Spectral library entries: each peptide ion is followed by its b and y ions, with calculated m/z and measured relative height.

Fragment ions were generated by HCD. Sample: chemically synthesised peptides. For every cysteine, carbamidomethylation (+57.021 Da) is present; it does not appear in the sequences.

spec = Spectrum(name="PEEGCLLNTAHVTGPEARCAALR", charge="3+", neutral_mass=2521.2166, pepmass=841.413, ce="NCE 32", data=[(175.119,20.0,"y1"),(227.103,47.2,"b2"),(356.145,28.3,"b3"),(409.227,14.0,"y7++"),(413.167,11.6,"b4"),(550.785,5.8,"y10++"),(573.197,12.3,"b5"),(590.308,4.6,"y5"),(601.309,25.9,"y11++"),(650.843,13.2,"y12++"),(686.281,11.1,"b6"),(719.373,35.5,"y13++"),(754.891,26.6,"y14++"),(799.365,5.8,"b7"),(805.415,29.1,"y15++"),(862.436,100.0,"y16++"),(918.979,94.9,"y17++"),(975.521,51.7,"y18++"),(1055.536,24.7,"y19++"),(1084.047,72.5,"y20++"),(1148.568,65.7,"y21++"),(1213.089,33.3,"y22++")])

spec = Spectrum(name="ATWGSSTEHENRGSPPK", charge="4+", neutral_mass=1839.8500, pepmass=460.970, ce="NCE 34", data=[(147.113,51.5,"y1"),(171.113,10.5,"y3++"),(173.092,64.9,"b2"),(244.166,57.5,"y2"),(341.218,90.4,"y3"),(378.212,15.2,"y7++"),(417.874,17.4,"y11+++"),(442.733,21.8,"y8++"),(446.885,32.5,"y12+++"),(475.895,18.7,"y13+++"),(494.903,59.5,"y14+++"),(511.262,70.9,"y9++"),(533.238,9.0,"b15+++"),(575.784,20.3,"y10++"),(626.307,45.6,"y11++"),(669.823,63.1,"y12++"),(713.339,26.5,"y13++"),(741.850,100.0,"y14++"),(755.416,16.4,"y7"),(884.458,20.1,"y8")])

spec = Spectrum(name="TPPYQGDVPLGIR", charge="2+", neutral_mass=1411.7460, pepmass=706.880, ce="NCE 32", data=[(175.119,3.9,"y1"),(199.108,16.3,"b2"),(288.203,0.6,"y2"),(296.160,4.1,"b3"),(345.224,2.0,"y3"),(458.309,0.5,"y4"),(459.224,2.6,"b4"),(477.772,0.7,"y9++"),(555.361,16.4,"y5"),(559.304,2.0,"y10++"),(587.282,3.1,"b5"),(607.830,14.9,"y11++"),(644.304,0.2,"b6"),(654.430,26.1,"y6"),(656.356,100.0,"y12++"),(759.331,1.1,"b7"),(769.457,3.2,"y7"),(826.478,24.2,"y8"),(858.399,1.2,"b8"),(954.537,17.9,"y9"),(1117.600,11.4,"y10"),(1214.653,56.0,"y11"),(1238.642,0.2,"b12"),(1311.706,0.4,"y12")])